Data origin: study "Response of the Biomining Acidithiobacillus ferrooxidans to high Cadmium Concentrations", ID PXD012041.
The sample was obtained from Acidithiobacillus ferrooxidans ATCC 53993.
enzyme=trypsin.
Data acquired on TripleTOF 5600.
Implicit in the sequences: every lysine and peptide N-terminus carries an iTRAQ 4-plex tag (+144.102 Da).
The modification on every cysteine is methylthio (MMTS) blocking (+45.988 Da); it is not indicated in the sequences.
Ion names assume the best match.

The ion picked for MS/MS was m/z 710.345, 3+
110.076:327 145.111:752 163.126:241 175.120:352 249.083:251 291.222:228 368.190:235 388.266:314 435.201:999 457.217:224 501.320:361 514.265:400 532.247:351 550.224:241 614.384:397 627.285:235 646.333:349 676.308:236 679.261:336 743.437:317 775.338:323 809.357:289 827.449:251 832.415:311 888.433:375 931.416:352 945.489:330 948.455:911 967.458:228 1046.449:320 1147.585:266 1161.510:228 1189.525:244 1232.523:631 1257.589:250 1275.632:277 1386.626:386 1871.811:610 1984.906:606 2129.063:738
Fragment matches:
175.120: y1 +R
435.201: y3 +ME
550.224: y4 +D
679.261: y5 +E
948.455: y7 +LR
532.247: y8^2+ +D
1386.626: y11 +HAD
501.320: b4
743.437: b6 +LE
931.416: y7-17
1046.449: y8-17
1232.523: y10-17
514.265: int(DLRE)
Proposed sequence: ISVGLEHADDLREDMER (prob. 99%)
Modified residues: only the fixed ones; Calculated mass: 2128.0341 Da; Explained intensity: 40%; Cleavages seen: 8 of 16; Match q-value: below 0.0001; Neutral mass: 2128.013 Da